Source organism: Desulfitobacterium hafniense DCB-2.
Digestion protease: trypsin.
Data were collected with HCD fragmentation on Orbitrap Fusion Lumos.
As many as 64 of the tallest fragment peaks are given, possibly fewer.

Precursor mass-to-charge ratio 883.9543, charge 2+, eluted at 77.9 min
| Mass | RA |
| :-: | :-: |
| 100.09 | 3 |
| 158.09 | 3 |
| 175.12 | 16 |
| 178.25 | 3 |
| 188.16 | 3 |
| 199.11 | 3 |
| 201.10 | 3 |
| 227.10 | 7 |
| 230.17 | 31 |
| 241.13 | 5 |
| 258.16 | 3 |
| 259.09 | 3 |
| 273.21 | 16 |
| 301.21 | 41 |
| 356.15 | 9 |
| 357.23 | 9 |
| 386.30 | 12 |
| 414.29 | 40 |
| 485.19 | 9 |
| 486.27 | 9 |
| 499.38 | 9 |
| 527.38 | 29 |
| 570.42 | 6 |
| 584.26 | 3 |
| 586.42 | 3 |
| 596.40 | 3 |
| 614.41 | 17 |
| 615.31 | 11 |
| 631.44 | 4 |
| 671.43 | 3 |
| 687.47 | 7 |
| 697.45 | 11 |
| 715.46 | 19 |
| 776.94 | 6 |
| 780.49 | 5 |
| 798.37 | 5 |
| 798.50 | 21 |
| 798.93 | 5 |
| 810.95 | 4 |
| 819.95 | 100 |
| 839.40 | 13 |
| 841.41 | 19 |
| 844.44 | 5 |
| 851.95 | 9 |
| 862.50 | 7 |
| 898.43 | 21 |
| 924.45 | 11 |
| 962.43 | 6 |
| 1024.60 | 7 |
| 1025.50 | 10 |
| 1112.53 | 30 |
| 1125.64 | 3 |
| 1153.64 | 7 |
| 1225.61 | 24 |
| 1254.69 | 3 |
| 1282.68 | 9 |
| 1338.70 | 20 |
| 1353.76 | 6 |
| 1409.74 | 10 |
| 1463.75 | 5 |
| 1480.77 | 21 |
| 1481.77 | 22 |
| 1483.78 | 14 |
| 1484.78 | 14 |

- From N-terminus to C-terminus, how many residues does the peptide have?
  It has 13 residues.

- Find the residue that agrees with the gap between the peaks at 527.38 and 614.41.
  The peaks are 87.03 apart, matching serine (S) with residue mass 87.03.

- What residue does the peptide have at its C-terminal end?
  That is arginine (R).

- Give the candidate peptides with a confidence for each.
  [TMT6plex]-ALLSTM[Oxidation]PEEEVM[Oxidation]R
Confidence in the match: 99%

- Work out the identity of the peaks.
  158.09 is y1-NH3 | 175.12 is y1 | 230.17 is whole tag | 258.16 is y2-CH4SO | 273.21 is a1 | 301.21 is b1 | 356.15 is int PEE | 357.23 is y3-CH4SO | 386.30 is a2 | 414.29 is b2 | 485.19 is int PEEE | 486.27 is y4-CH4SO | 499.38 is a3 | 527.38 is b3 | 584.26 is int PEEEV | 586.42 is a4 | 596.40 is b4-H2O | 614.41 is b4 | 615.31 is y5-CH4SO | 687.47 is a5 | 697.45 is b5-H2O | 715.46 is b5 | 798.50 is b6-CH4SO | 841.41 is y7-CH4SO | 851.95 is parent-CH4SO^2 | 862.50 is b6 | 1024.60 is b8-CH4SO | 1153.64 is b9-CH4SO | 1282.68 is b10-CH4SO